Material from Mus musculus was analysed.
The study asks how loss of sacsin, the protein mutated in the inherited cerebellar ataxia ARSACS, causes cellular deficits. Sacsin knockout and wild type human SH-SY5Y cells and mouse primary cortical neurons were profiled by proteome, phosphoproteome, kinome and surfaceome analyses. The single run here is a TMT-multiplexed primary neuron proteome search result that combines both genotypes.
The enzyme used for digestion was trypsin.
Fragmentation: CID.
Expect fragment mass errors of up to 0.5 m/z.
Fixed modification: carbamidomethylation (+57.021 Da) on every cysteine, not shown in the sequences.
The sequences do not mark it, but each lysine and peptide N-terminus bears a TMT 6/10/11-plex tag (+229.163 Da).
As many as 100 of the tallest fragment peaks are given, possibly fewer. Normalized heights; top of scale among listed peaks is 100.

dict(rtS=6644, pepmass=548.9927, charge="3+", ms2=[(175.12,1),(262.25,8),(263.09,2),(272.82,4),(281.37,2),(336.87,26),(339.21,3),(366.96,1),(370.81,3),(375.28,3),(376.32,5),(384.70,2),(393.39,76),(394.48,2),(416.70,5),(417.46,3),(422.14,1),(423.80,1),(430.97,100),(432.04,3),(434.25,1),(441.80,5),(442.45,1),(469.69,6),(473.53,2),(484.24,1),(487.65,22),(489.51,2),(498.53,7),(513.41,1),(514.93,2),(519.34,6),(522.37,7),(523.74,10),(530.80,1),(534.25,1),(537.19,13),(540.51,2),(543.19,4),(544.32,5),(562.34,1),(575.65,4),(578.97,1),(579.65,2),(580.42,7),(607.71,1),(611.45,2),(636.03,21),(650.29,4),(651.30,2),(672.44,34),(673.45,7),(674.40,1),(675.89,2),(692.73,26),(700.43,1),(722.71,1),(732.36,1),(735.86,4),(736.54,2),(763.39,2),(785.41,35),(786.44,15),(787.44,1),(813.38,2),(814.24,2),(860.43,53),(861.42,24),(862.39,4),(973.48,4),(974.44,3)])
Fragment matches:
- y2, 262.25
- y3, 375.28
- y4, 522.37
- y5, 650.29
- y7, 860.43
- y7 2+, 430.97
- y8, 973.48
- y8 2+, 487.65
- b3, 544.32
- b4, 672.44
- b4 2+, 336.87
- b5, 785.41
- b5 2+, 393.39
- b6 2+, 441.80
- b7 2+, 498.53
- b9 2+, 636.03
- b10 2+, 692.73
- b11 2+, 735.86
- y5 M+1, 651.30
- b4 M+1, 673.45
- b5 M+1, 786.44
- y7 M+1, 861.42
Assignment: SNLQLPLQFLSR (prob. 0.99)
Mods: only the fixed ones
Elemental formula: C72[13C]4H126N19[15N]O20
Calculated monoisotopic mass: 1643.9562 Da
Precursor error: +0.1 ppm
Share of listed intensity explained: 78%
Bonds covered: 9 of 11